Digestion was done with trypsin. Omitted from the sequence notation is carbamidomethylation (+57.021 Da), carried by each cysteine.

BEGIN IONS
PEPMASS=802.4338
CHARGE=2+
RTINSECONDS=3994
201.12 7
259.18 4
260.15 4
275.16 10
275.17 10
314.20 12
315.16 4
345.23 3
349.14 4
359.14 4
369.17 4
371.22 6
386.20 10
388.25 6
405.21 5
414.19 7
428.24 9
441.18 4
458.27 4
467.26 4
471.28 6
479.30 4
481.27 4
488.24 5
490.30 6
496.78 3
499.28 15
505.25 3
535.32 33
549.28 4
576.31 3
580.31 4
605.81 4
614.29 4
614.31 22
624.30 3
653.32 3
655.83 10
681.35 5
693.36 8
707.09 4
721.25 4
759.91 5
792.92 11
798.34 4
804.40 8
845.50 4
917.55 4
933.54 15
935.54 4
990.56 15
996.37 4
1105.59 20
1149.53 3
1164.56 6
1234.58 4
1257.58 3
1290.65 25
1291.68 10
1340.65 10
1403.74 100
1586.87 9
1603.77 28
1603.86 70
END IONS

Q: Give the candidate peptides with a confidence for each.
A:
1) SIIGGADGPTSIFLAGK 99%

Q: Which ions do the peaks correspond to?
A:
  201.12 b2
  275.17 y3
  314.20 b3
  371.22 b4
  388.25 y4
  428.24 b5
  458.27 y9-H2O^2
  467.26 y9^2
  471.28 a6
  481.27 b6-H2O
  499.28 b6
  535.32 y5
  580.31 y12-NH3^2
  614.31 b7
  653.32 b8-H2O
  693.36 y15-H2O^2
  933.54 y9
  990.56 y10
  1105.59 y11
  1290.65 y14
  1403.74 y15